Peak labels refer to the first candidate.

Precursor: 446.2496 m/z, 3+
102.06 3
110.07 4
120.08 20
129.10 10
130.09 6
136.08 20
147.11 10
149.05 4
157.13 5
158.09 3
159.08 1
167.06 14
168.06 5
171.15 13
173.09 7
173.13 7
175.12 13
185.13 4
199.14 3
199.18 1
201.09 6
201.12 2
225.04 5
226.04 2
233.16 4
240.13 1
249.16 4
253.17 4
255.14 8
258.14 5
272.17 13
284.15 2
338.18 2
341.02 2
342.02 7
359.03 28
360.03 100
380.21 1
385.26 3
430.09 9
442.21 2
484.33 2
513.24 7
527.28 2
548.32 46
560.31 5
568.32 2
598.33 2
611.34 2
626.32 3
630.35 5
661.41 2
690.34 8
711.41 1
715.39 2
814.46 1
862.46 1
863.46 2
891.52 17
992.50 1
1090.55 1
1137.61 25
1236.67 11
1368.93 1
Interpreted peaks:
548.32,y10++
147.11,y1
129.10,y1-H2O
513.24,b5
130.09,y1-NH3
110.07,immonium H
102.06,immonium E
626.32,b6
442.21,b4
598.33,y5
711.41,y6
Sequence: [Formyl]-RGAEAILSHLNK (more likely than not)
Observed mass: 1335.727 Da

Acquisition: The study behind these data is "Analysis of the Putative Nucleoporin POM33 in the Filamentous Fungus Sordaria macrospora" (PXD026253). Sample from Sordaria macrospora. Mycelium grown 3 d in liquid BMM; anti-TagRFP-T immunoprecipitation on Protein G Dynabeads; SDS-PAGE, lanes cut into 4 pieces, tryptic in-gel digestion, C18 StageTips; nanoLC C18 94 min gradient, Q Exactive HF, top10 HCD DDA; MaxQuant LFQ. Sample details: material: mycelium; medium: biomalt maize medium (BMM), liquid; time: 3 days growth; extract: anti-TagRFP-T pulldown, in-gel tryptic digest. The digesting enzyme was trypsin. Measured on Q Exactive HF. Peaks come from MaxQuant's processed lists, in which most multiply charged fragments are given as 1+.